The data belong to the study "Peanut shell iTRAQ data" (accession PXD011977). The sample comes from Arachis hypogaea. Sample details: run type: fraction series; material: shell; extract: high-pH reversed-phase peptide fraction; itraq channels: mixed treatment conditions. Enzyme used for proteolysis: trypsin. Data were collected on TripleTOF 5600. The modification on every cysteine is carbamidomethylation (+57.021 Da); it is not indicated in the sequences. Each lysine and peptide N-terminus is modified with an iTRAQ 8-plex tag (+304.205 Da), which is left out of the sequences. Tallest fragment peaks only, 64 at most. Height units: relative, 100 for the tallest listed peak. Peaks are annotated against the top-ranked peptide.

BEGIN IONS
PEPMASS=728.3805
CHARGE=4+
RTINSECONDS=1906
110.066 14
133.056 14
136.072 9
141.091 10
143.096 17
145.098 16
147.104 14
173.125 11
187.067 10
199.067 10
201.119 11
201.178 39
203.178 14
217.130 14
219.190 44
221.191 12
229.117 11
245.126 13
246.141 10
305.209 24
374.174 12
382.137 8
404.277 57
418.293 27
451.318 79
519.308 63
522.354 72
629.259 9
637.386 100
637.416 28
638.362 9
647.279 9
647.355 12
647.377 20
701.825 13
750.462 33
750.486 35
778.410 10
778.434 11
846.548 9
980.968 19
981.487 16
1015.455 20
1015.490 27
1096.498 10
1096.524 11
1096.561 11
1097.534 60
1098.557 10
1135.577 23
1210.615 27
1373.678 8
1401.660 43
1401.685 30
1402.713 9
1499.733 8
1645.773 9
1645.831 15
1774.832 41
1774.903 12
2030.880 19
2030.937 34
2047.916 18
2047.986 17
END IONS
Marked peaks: 451.318 [y1] | 522.354 [y2] | 637.386 [y3] | 750.462 [y4] | 404.277 [b1] | 519.308 [b2] | 647.377 [b3] | 778.410 [b4] | 1135.577 [b7] | 1401.660 [b9] | 1645.773 [b11] | 1774.832 [b12] | 980.968 [b14²⁺] | 2047.916 [b15] | 2030.880 [b15-NH3] | 1015.455 [b15-H2O²⁺] | 229.117 [internal LD] | 374.174 [internal MIE] | 382.137 [internal EDH]
Candidate: VN[Deamidated]QMIEDHEPFEGESLLDAK
Reliability: very high, 99%
Chemical formula: C113[13C]14H200N30[15N]2O43S; Calculated monoisotopic mass: 2909.4578 Da; Mass error: +12.0 ppm; Intensity explained: 46%; Backbone bonds with an ion: 14 of 19; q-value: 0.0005; Observed mass: 2909.493 Da; Residues whose order the peaks leave open: I5-D7, H8-E9, P10-F11, G13-E14